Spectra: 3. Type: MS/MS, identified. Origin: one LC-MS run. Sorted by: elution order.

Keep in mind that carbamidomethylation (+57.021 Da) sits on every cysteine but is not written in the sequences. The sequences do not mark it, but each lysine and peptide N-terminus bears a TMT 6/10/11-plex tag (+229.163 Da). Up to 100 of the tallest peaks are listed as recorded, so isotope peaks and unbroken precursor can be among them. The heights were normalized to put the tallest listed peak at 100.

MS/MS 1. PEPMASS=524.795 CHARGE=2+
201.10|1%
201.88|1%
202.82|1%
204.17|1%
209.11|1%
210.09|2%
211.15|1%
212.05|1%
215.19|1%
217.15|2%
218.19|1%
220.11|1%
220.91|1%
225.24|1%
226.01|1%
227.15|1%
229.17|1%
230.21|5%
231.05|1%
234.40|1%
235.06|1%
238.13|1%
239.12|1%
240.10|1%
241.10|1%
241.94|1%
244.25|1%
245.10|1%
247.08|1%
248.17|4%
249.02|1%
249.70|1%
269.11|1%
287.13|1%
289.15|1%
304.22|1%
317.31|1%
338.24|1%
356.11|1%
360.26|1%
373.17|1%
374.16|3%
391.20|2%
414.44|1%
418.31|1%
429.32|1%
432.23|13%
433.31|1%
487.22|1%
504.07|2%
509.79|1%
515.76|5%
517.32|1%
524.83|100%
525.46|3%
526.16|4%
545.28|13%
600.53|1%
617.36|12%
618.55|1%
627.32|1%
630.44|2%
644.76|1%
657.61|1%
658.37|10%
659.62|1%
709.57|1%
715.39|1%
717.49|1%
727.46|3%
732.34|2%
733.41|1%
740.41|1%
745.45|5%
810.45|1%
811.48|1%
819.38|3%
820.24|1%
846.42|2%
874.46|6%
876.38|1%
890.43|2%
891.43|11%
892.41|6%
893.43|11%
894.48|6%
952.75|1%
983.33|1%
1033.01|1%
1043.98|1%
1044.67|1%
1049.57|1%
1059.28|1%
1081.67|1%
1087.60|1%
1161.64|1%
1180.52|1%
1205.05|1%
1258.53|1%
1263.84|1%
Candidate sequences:
1) SDLISER (99%)
Modified residues: only the fixed ones
Share of listed intensity explained: 33%
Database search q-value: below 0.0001
Observed mass: 1047.575 Da
Fragment annotation: y2-17 (287.13), a1 (289.15), y2 (304.22), b1 (317.31), y3-18 (373.17), y3-17 (374.16), y3 (391.20), b2 (432.23), b2 M+1 (433.31), y4-17 (487.22), y4 (504.07), parent-18^2 (515.76), a3 (517.32), b3 (545.28), y5 (617.36), y5 M+1 (618.55), a4 (630.44), b4 (658.37), y6-17 (715.39), a5 (717.49), b5-18 (727.46), y6 (732.34), y6 M+1 (733.41), b5 (745.45), a6 (846.42), b6 (874.46)

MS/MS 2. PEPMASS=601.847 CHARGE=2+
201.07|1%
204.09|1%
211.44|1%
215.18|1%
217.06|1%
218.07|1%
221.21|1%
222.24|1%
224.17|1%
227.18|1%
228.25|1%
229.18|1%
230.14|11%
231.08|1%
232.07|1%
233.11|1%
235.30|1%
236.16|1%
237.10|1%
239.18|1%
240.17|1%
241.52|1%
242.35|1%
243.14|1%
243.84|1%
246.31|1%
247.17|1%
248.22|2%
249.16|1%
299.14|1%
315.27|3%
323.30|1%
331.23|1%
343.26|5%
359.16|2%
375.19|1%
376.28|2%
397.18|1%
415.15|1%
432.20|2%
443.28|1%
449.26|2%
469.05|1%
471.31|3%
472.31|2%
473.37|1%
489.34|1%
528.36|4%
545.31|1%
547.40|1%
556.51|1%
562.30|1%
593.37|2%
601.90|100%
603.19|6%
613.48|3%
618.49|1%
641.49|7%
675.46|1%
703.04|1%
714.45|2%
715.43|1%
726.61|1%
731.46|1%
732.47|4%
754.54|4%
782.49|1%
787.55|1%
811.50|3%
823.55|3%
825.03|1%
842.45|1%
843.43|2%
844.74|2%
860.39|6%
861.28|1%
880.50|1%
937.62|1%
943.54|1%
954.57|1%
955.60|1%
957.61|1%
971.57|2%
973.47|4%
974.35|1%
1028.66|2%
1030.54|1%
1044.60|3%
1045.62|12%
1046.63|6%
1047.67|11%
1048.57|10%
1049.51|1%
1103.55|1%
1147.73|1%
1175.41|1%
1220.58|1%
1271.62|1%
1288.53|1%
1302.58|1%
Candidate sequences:
1) LQGLLGCGR (99%)
Modified residues: only the fixed ones
Share of listed intensity explained: 23%
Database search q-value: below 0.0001
Observed mass: 1201.679 Da
Fragment annotation: y2-17 (215.18), y2 (232.07), a1 (315.27), b1 (343.26), y3-17 (375.19), y4-17 (432.20), a2 (443.28), y4 (449.26), b2 (471.31), b3 (528.36), y5-17 (545.31), y5 (562.30), a4 (613.48), b4 (641.49), y6 (675.46), a5 (726.61), y7 (732.47), b5 (754.54), b6 (811.50), y8-18 (842.45), y8-17 (843.43), y8 (860.39), y8 M+1 (861.28), a7 (943.54), b7-17 (954.57), b7 (971.57), b8 (1028.66)

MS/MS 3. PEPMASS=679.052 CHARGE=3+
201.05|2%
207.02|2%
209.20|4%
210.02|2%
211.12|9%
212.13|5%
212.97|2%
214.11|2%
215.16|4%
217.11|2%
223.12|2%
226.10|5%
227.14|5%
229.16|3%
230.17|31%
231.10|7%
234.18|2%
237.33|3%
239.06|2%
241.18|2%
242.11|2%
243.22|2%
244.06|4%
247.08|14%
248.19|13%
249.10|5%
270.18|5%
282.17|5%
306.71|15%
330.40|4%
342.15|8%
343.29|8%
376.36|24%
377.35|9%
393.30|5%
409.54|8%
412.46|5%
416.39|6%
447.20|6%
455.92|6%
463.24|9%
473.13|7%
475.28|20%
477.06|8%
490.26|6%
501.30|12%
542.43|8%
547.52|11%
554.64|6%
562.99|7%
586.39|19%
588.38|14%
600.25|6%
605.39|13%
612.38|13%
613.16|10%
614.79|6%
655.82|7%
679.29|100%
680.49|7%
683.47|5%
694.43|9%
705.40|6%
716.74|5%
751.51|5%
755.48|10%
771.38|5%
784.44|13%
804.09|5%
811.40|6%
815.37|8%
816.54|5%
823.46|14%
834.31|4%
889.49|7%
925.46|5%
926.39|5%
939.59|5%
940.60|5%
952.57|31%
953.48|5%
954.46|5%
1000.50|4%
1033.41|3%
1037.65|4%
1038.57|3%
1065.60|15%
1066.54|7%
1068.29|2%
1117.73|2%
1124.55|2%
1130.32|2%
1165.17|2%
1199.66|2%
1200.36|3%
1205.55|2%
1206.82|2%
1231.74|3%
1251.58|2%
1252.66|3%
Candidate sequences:
1) FGLFEELWTAHVK (99%)
Modified residues: only the fixed ones
Share of listed intensity explained: 25%
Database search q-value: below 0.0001
Observed mass: 2034.134 Da
Fragment annotation: y3^2 (306.71), y1 (376.36), y2 (475.28), y7^2 (542.43), b3 (547.52), y3 (612.38), y4 (683.47), b4 (694.43), y5 (784.44), b5 (823.46), b6 (952.57), b6 M+1 (953.48), b7 (1065.60), b7 M+1 (1066.54), b8 (1251.58)

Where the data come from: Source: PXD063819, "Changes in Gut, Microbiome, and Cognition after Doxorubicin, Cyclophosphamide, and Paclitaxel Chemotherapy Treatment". The sample derives from Mus musculus. Mice were treated with chemotherapy (doxorubicin, cyclophosphamide and paclitaxel) to relate intestinal inflammation, gut microbiome changes and cognitive changes. Proteins were quantified in one TMT multiplex combining treated and control samples, split into basic-pH super-fractions. Protein digestion was performed with trypsin. The peptides were measured on Orbitrap Eclipse. Fragment masses are of low resolution, good to about 0.5 m/z.